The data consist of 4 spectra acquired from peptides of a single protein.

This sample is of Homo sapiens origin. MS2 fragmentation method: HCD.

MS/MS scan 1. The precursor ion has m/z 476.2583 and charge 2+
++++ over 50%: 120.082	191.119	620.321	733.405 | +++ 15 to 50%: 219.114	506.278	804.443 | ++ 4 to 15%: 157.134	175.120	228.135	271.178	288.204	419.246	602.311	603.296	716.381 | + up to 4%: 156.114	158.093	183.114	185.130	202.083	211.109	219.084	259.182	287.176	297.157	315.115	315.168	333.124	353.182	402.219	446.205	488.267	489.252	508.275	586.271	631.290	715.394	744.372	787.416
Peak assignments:
175.120 y1
288.204 y2
419.246 y3
506.278 y4
620.321 y5
733.405 y6
804.443 y7
219.114 b2
158.093 y1-NH3
271.178 y2-NH3
402.219 y3-NH3
488.267 y4-H2O
489.252 y4-NH3
602.311 y5-H2O
603.296 y5-NH3
715.394 y6-H2O
716.381 y6-NH3
787.416 y7-NH3
191.119 a2
157.134 internal AL-CO
185.130 internal AL
202.083 internal NS
228.135 internal LN
297.157 internal LNS-H2O
315.115 internal NSM-H2O
315.168 internal LNS
333.124 internal NSM
120.082 imm F
First choice: FALNSMLR
ID confidence: 99%

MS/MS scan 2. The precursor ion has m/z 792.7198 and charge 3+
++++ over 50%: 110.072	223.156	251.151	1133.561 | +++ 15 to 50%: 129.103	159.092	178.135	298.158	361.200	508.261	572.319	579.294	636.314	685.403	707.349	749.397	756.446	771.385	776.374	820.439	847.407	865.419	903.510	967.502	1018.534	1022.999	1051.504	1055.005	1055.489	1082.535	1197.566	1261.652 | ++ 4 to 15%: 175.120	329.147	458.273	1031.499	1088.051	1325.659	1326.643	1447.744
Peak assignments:
175.120 y1
636.314 y5
749.397 y6
820.439 y7
967.502 y8
1082.535 y9
1197.566 y10
1325.659 y11
251.151 b2
508.261 b4
579.294 b5
707.349 b6
865.419 b8
1051.504 b9
458.273 y4-CH4SO
572.319 y5-CH4SO
685.403 y6-CH4SO
903.510 y8-CH4SO
1018.534 y9-CH4SO
1133.561 y10-CH4SO
1261.652 y11-CH4SO
1447.744 y12-CH4SO
1055.005 y18-NH3++
361.200 b3-H2O
776.374 b7-H2O
847.407 b8-H2O
223.156 a2
771.385 parent-CH4SO+++
329.147 internal QEA
110.072 imm H
159.092 imm W
First choice: HIQEAQSAWKDDFALNSM[Oxidation]LR
ID confidence: 99%

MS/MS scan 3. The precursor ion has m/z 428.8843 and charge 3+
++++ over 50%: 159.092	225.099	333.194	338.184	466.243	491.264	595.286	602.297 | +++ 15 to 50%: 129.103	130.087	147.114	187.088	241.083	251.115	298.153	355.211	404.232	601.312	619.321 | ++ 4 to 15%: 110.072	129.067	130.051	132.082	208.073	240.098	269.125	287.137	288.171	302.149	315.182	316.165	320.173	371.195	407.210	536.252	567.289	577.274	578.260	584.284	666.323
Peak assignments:
147.114 y1
333.194 y2
404.232 y3
491.264 y4
619.321 y5
225.099 b2
338.184 b3
466.243 b4
595.286 b5
666.323 b6
129.103 y1-H2O
130.087 y1-NH3
315.182 y2-H2O
316.165 y2-NH3
601.312 y5-H2O
602.297 y5-NH3
320.173 b3-H2O
577.274 b5-H2O
578.260 b5-NH3
567.289 a5
269.125 internal AQS-H2O
287.137 internal AQS
371.195 internal IQE
110.072 imm H
159.092 imm W
First choice: SHIQEAQSAWK
ID confidence: 99%

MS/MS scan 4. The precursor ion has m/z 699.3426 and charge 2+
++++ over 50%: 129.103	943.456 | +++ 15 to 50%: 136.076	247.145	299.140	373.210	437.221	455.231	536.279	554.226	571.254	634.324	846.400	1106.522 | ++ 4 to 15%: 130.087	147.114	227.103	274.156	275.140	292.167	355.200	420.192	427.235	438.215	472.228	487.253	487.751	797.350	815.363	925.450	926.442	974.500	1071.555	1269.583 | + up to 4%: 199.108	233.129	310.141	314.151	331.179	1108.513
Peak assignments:
147.114 y1
373.210 y3
487.253 y4
634.324 y5
846.400 y7
943.456 y8
472.228 y8++
1106.522 y9
1269.583 y10
292.167 b2
455.231 b3
129.103 y1-H2O
130.087 y1-NH3
355.200 y3-H2O
925.450 y8-H2O
274.156 b2-H2O
275.140 b2-NH3
437.221 b3-H2O
427.235 a3
199.108 internal PE-CO
227.103 internal PE
310.141 internal PPD
571.254 internal PPDFN
136.076 imm Y
First choice: KYYPPDFNPEK
ID confidence: 99%

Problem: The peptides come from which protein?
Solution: Probable splicing factor YJU2B (YJU2B, P13994).

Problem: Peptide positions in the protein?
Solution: KYYPPDFNPEK (9-19), SHIQEAQSAWK (167-177), HIQEAQSAWKDDFALNSMLR (168-187), FALNSMLR (180-187).

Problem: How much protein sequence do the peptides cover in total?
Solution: Coverage = 32/396 residues = 8%.